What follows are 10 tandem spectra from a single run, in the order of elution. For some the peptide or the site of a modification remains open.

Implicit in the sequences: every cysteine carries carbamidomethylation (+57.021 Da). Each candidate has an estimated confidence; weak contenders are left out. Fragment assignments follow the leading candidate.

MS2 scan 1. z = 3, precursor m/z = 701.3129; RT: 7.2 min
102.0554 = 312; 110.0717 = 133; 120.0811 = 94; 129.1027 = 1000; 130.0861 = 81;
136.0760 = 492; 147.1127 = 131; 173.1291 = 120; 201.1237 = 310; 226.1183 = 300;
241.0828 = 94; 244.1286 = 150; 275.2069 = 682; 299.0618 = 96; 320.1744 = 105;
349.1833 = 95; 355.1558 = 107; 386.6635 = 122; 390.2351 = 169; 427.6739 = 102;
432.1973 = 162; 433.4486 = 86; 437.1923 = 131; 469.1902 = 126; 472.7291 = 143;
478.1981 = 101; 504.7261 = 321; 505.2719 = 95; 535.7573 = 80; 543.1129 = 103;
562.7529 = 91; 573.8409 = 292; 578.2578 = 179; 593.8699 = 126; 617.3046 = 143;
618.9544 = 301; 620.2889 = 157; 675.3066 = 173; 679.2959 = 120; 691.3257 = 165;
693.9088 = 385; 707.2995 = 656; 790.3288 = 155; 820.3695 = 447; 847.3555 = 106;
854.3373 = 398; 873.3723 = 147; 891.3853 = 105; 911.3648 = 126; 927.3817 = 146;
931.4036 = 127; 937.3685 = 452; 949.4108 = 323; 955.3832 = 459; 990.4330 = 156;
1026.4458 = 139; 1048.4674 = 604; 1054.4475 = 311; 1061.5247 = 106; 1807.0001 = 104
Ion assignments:
y1 +K: 147.1127
y2 +K: 275.2069
y3 +D: 390.2351
y5 +DD: 620.2889
y6 +A: 691.3257
y7 +E: 820.3695
y8 +E: 949.4108
b2 +YR: 320.1744
b4 +EE: 578.2578
b5 +E: 707.2995
b6 +M[Oxidation]: 854.3373
b6(2+): 427.6739
b7 +T: 955.3832
b7(2+): 478.1981
b8 +V: 1054.4475
y1-H2O: 129.1027
y1-NH3: 130.0861
y4-H2O(2+): 244.1286
y8-H2O: 931.4036
b7-CH4SO: 891.3853
b7-H2O: 937.3685
b7-H2O(2+): 469.1902
b13-H2O(2+): 790.3288
a7: 927.3817
internal-TV-CO: 173.1291
internal-TV: 201.1237
immonium E: 102.0554
immonium Y: 136.0760
Sequence: YREEEM[Oxidation]TVVEEADDDKK 0.99

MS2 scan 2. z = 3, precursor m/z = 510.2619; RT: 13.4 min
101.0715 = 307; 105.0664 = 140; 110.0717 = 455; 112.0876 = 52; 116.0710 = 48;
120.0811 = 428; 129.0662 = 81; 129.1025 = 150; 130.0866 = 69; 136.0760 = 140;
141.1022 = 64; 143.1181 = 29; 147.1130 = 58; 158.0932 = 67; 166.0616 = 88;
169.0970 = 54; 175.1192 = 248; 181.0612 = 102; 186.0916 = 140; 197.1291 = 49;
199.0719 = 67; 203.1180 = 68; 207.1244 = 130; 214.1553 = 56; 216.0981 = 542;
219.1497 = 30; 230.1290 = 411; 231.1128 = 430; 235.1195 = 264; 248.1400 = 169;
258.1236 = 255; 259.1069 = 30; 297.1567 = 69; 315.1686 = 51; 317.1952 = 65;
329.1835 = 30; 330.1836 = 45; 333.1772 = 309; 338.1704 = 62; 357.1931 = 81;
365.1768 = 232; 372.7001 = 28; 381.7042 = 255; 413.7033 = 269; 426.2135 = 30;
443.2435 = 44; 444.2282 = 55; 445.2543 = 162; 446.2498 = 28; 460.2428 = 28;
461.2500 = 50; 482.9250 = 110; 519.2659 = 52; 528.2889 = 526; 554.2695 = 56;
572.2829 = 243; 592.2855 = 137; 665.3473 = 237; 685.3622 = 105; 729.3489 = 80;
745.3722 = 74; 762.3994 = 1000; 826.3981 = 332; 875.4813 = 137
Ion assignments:
y1 +R: 175.1192
y3 +AA: 317.1952
y4 +Q: 445.2543
y5 +M[Oxidation]: 592.2855
y6 +H: 729.3489
y6(2+): 365.1768
y7 +P: 826.3981
y7(2+): 413.7033
y1-NH3: 158.0932
y5-CH4SO: 528.2889
y6-CH4SO: 665.3473
y6-CH4SO(2+): 333.1772
y7-CH4SO: 762.3994
y7-CH4SO(2+): 381.7042
y8-CH4SO: 875.4813
b2-H2O: 258.1236
b2-NH3: 259.1069
b3-H2O: 357.1931
b4-H2O: 444.2282
b5-H2O: 572.2829
b6-H2O: 685.3622
b8-H2O(2+): 460.2428
a1: 101.0715
a2: 248.1400
internal-VSQ-H2O: 297.1567
internal-VSQ: 315.1686
internal-SQL: 329.1835
immonium H: 110.0717
immonium R-NH3: 112.0876
immonium F: 120.0811
Sequence: QFVSQLPHM[Oxidation]QAAR 0.99

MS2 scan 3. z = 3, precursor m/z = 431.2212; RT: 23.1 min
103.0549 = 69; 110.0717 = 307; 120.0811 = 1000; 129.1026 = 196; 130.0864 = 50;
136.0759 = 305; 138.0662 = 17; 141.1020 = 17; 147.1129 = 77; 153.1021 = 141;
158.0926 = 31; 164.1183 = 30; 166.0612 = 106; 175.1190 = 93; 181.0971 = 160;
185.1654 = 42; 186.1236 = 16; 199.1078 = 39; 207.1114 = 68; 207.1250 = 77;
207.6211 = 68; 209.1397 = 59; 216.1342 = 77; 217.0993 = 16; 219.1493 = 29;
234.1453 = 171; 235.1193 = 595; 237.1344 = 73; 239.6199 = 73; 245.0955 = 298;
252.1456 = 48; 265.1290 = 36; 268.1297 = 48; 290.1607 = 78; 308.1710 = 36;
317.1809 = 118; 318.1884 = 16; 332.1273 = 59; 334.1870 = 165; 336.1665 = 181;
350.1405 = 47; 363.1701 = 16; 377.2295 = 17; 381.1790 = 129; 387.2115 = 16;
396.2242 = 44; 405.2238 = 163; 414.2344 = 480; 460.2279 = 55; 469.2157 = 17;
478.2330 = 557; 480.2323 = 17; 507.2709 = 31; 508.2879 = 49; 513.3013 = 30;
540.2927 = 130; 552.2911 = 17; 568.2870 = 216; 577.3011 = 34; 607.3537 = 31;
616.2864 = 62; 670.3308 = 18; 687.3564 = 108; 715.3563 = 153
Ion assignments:
y1 +K: 147.1129
y2 +S: 234.1453
y3 +M[Oxidation]: 381.1790
y4 +P: 478.2330
y4(2+): 239.6199
y5 +V: 577.3011
b2 +PH: 235.1193
b3 +V: 334.1870
b4 +A: 405.2238
b5 +Y: 568.2870
b6 +F: 715.3563
y1-H2O: 129.1026
y1-NH3: 130.0864
y2-H2O: 216.1342
y3-CH4SO: 317.1809
y3-H2O: 363.1701
y4-CH4SO: 414.2344
y4-CH4SO(2+): 207.6211
y5-CH4SO: 513.3013
b4-H2O: 387.2115
a2: 207.1250
a4: 377.2295
a5: 540.2927
a6: 687.3564
internal-HV-CO: 209.1397
internal-PM[Oxidation]-CO: 217.0993
internal-HV: 237.1344
internal-PM[Oxidation]: 245.0955
internal-HVA: 308.1710
internal-PM[Oxidation]S: 332.1273
immonium H: 110.0717
immonium F: 120.0811
immonium Y: 136.0759
Sequence: PHVAYFVPM[Oxidation]SK 0.99

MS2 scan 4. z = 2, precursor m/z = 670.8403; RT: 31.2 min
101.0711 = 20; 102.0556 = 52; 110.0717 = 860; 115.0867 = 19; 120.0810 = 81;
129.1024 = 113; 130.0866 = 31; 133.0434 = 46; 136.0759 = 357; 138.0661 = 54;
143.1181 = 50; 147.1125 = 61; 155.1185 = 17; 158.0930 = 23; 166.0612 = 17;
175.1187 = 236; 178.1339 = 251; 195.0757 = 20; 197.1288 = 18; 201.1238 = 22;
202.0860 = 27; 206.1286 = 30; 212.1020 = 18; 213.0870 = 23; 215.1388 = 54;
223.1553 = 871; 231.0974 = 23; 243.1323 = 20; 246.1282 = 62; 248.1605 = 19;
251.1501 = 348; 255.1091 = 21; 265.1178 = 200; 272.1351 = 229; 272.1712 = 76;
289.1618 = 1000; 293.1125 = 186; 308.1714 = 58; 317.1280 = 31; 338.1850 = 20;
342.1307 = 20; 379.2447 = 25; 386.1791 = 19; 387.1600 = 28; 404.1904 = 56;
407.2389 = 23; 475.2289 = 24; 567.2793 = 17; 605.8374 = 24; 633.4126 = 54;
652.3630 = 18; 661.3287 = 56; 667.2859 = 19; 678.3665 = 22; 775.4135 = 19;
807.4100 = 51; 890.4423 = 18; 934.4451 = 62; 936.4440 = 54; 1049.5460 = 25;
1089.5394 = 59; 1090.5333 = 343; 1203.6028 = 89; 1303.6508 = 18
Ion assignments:
y1 +R: 175.1187
y2 +N: 289.1618
y3 +N[Deamidated]: 404.1904
y4 +A: 475.2289
y6 +SV: 661.3287
y8 +CI: 934.4451
y10 +GV: 1090.5333
y11 +I: 1203.6028
b2 +HI: 251.1501
b3 +G: 308.1714
b4 +V: 407.2389
b5 +C: 567.2793
y1-NH3: 158.0930
y2-NH3: 272.1351
y3-H2O: 386.1791
y3-NH3: 387.1600
a2: 223.1553
a4: 379.2447
internal-IS: 201.1238
internal-GVC: 317.1280
immonium H: 110.0717
immonium C(cam): 133.0434
Sequence: HIGVCISVAN[Deamidated]NR 0.50; or HLGVCISVAN[Deamidated]NR 0.50
Leucine and isoleucine cannot be told apart here.

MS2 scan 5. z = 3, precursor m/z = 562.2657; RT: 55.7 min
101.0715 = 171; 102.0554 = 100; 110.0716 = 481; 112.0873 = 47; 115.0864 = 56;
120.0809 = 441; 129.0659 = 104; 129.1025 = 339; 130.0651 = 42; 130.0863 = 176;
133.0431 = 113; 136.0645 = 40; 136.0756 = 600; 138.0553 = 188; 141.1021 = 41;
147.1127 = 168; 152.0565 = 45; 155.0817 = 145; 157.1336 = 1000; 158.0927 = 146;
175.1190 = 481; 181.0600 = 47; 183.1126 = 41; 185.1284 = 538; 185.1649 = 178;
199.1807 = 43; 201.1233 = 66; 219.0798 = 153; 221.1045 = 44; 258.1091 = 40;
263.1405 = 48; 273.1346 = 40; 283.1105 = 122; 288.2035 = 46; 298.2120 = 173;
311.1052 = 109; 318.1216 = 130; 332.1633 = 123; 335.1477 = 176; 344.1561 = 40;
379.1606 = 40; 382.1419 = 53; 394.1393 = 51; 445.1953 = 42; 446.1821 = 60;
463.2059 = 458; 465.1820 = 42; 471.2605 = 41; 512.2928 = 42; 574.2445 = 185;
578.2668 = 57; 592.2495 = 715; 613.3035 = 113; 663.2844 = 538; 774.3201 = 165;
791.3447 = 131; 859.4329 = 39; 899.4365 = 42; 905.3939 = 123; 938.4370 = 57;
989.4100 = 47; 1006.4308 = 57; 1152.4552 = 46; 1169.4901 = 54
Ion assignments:
y1 +R: 175.1190
y2 +C: 335.1477
y3 +Q: 463.2059
y4 +E: 592.2495
y5 +A: 663.2844
y6 +Q: 791.3447
y7 +N: 905.3939
y8 +T: 1006.4308
y9 +Y: 1169.4901
b2 +AL: 185.1284
b3 +L: 298.2120
y1-NH3: 158.0927
y2-NH3: 318.1216
y3-H2O: 445.1953
y3-NH3: 446.1821
y4-H2O: 574.2445
y6-NH3: 774.3201
y8-NH3: 989.4100
y9-NH3: 1152.4552
a2: 157.1336
internal-AM[Oxidation]: 219.0798
internal-EQ: 258.1091
internal-M[Oxidation]Y-CO: 283.1105
internal-M[Oxidation]Y: 311.1052
internal-LAM[Oxidation]: 332.1633
internal-TNQ: 344.1561
internal-YTN: 379.1606
internal-AM[Oxidation]Y: 382.1419
immonium Q: 101.0715
immonium E: 102.0554
immonium R-NH3: 112.0873
immonium C(cam): 133.0431
immonium Y: 136.0756
Sequence: ALLAM[Oxidation]YTNQAEQCR 0.99

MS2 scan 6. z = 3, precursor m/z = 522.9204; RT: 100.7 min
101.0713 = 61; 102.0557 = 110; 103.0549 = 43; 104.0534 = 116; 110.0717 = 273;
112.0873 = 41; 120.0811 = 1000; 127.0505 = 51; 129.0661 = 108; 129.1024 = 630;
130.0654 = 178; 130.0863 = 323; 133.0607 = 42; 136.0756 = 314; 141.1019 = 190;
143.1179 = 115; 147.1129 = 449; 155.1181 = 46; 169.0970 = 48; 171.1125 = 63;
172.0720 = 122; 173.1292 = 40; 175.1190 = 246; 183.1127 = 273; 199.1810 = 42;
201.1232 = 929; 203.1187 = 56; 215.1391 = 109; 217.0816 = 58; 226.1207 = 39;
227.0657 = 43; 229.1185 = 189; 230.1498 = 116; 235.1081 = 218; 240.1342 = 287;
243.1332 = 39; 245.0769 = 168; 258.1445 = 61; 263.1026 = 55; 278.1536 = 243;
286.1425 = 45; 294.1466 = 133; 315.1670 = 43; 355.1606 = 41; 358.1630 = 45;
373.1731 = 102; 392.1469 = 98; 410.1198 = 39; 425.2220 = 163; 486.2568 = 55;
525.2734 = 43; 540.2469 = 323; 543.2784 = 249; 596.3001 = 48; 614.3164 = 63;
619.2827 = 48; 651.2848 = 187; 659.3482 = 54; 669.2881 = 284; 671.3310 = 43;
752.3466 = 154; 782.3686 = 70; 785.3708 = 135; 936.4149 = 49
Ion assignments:
y1 +K: 147.1129
y2 +M: 278.1536
y3 +F: 425.2220
y4 +D: 540.2469
y5 +E: 669.2881
y6 +L: 782.3686
b2 +KE: 258.1445
b3 +D: 373.1731
b4 +L: 486.2568
b5 +G: 543.2784
b6 +A: 614.3164
b7 +G: 671.3310
b8 +N: 785.3708
y1-H2O: 129.1024
y1-NH3: 130.0863
y5-H2O: 651.2848
y8-NH3: 936.4149
b2-H2O: 240.1342
b3-H2O: 355.1606
b5-H2O: 525.2734
b6-H2O: 596.3001
a2: 230.1498
internal-GA-CO: 101.0713
internal-GA: 129.0661
internal-LG-CO: 143.1179
internal-LG: 171.1125
internal-GN: 172.0720
internal-DL-CO: 201.1232
internal-LE-CO: 215.1391
internal-ED-CO: 217.0816
internal-ED-H2O: 227.0657
internal-DL: 229.1185
internal-DF-CO: 235.1081
internal-LE: 243.1332
internal-ED: 245.0769
internal-DF: 263.1026
internal-DLG: 286.1425
internal-EDL: 358.1630
internal-EDF: 392.1469
immonium E: 102.0557
immonium M: 104.0534
immonium F: 120.0811
Sequence: KEDLGAGNLEDFMK 0.99

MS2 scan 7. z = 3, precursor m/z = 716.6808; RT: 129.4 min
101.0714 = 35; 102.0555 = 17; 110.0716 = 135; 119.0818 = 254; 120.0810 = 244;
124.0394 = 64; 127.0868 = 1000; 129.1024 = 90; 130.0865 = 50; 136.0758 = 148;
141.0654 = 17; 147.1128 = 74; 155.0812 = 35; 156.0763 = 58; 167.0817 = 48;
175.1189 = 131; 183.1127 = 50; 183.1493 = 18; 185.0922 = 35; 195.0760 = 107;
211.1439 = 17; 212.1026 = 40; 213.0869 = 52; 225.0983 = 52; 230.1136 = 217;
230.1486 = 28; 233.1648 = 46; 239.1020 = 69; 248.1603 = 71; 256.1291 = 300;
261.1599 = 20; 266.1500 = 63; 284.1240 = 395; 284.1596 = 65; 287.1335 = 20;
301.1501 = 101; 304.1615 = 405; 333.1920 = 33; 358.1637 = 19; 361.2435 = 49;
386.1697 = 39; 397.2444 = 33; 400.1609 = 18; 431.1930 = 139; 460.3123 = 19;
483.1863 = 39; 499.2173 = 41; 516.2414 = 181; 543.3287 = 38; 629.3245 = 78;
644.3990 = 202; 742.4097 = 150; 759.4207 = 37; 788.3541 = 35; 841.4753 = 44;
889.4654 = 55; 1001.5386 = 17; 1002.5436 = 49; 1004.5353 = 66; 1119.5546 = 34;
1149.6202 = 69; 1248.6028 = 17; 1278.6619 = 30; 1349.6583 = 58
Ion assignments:
y1 +R: 175.1189
y2 +E: 304.1615
y4 +PD: 516.2414
y5 +L: 629.3245
y6 +L: 742.4097
y7 +V: 841.4753
y8 +Y: 1004.5353
y10 +ED: 1248.6028
y11 +T: 1349.6583
b2 +TQ: 230.1136
b3 +A: 301.1501
y2-NH3: 287.1335
y4-NH3: 499.2173
b2-H2O: 212.1026
b2-NH3: 213.0869
b3-NH3: 284.1240
internal-LP-CO: 183.1493
internal-LP: 211.1439
internal-FN[Deamidated]H: 400.1609
internal-N[Deamidated]HTE: 483.1863
immonium Q: 101.0714
immonium E: 102.0555
immonium H: 110.0716
immonium F: 120.0810
immonium Y: 136.0758
Sequence: TQAVFN[Deamidated]HTEDYVLLPDER 0.95

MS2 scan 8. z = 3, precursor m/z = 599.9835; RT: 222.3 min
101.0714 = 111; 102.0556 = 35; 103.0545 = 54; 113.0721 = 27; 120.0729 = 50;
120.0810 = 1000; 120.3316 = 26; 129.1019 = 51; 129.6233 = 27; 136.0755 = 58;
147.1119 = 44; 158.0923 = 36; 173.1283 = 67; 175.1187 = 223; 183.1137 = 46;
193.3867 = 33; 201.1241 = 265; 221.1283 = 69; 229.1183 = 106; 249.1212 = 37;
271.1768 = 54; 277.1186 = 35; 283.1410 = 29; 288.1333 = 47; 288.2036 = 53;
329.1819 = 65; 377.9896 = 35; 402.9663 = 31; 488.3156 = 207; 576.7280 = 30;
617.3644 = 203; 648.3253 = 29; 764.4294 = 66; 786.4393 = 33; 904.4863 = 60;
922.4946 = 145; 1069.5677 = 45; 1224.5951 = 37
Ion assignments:
y1 +R: 175.1187
y2 +L: 288.2036
y4 +SI: 488.3156
y5 +E: 617.3644
y6 +F: 764.4294
y8 +GT: 922.4946
y9 +F: 1069.5677
b2 +VQ[Deamidated]: 229.1183
y1-NH3: 158.0923
y2-NH3: 271.1768
y8-H2O: 904.4863
a2: 201.1241
internal-TF-CO: 221.1283
internal-TF: 249.1212
internal-FE: 277.1186
internal-SLQ: 329.1819
immonium Q: 101.0714
immonium E: 102.0556
immonium F: 120.0810
Sequence: VQ[Deamidated]SLQATFGTFESILR 0.95

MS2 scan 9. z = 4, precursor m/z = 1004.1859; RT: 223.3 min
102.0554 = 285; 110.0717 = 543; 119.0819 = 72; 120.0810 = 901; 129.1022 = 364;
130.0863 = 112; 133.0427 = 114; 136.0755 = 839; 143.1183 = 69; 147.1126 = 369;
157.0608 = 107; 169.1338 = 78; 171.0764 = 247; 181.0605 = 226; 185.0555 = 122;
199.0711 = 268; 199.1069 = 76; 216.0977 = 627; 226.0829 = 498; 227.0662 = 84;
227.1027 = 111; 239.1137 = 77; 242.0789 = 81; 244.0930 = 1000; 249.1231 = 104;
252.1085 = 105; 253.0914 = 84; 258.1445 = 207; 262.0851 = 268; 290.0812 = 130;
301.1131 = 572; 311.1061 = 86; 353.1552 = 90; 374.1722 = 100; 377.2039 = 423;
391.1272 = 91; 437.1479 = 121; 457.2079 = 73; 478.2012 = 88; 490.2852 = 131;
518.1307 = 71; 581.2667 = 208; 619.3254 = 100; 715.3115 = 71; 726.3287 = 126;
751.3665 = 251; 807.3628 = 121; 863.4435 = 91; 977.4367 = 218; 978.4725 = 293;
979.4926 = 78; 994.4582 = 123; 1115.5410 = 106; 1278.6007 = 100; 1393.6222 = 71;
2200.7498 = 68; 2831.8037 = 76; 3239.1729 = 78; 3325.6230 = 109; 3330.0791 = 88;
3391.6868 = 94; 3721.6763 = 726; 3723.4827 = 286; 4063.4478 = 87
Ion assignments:
y1 +K: 147.1126
y3 +TE: 377.2039
y4 +I: 490.2852
y5 +E: 619.3254
y7 +LM: 863.4435
y8 +D: 978.4725
y9 +H: 1115.5410
y10 +Y: 1278.6007
y11 +D: 1393.6222
b2 +NE: 244.0930
b3 +G: 301.1131
b9: 994.4582
y1-H2O: 129.1022
y1-NH3: 130.0863
y2-H2O: 258.1445
b2-H2O: 226.0829
b2-NH3: 227.0662
b7-NH3: 726.3287
b9-NH3: 977.4367
a2: 216.0977
internal-PE-CO: 199.1069
internal-PE: 227.1027
internal-TH: 239.1137
internal-FT: 249.1231
internal-HN: 252.1085
internal-HD: 253.0914
internal-TC: 262.0851
internal-CE: 290.0812
internal-YM[Oxidation]: 311.1061
internal-THN: 353.1552
internal-PEF: 374.1722
internal-TCE: 391.1272
internal-CEF: 437.1479
internal-HNPE: 478.2012
immonium E: 102.0554
immonium H: 110.0717
immonium F: 120.0810
immonium C(cam): 133.0427
immonium Y: 136.0755
Sequence: NEGIDLTHNPEFTTCEFYM[Oxidation]AYADYHDLMEITEK 0.90

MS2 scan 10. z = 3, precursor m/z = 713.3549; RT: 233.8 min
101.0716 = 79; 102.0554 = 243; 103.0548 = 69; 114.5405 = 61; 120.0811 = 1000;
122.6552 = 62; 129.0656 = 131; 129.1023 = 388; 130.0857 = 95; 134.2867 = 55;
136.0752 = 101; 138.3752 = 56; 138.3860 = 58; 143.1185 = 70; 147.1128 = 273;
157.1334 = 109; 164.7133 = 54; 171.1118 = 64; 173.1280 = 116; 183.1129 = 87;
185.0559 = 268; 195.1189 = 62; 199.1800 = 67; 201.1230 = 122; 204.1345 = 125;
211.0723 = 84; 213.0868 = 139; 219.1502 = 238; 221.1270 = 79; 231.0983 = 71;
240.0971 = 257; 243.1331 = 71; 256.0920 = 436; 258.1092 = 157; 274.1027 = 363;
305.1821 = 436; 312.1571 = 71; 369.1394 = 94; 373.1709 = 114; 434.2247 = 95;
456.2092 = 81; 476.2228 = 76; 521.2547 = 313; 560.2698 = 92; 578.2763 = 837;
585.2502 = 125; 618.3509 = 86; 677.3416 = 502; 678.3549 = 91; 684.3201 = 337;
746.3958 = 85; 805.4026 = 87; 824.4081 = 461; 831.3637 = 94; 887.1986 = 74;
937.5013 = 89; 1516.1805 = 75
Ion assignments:
y1 +K: 147.1128
y2 +G: 204.1345
y3 +T: 305.1821
y4 +E: 434.2247
y5 +S: 521.2547
y6 +G: 578.2763
y7 +V: 677.3416
y8 +F: 824.4081
y9 +L: 937.5013
b3 +N[Deamidated]SA: 274.1027
b4 +V: 373.1709
b8: 831.3637
y1-H2O: 129.1023
y1-NH3: 130.0857
y6-H2O: 560.2698
b2-H2O: 185.0559
b3-H2O: 256.0920
b6-H2O: 585.2502
b7-H2O: 684.3201
internal-AV-CO: 143.1185
internal-AV: 171.1118
internal-TV-CO: 173.1280
internal-TV-H2O: 183.1129
internal-TV: 201.1230
internal-ET-H2O: 213.0868
internal-ET: 231.0983
internal-EQ-H2O: 240.0971
internal-EL: 243.1331
internal-EQ: 258.1092
immonium Q: 101.0716
immonium E: 102.0554
immonium F: 120.0811
Sequence: N[Deamidated]SAVETVEQELLFVGSETGK 0.99

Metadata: The material is from Homo sapiens. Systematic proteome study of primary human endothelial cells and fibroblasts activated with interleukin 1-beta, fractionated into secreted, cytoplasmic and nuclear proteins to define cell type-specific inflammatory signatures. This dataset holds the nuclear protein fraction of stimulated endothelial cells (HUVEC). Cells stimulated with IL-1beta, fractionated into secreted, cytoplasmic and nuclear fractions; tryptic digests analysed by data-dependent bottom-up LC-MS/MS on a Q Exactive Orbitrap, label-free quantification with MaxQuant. Proteins were proteolysed with trypsin. Fragmentation was done with HCD.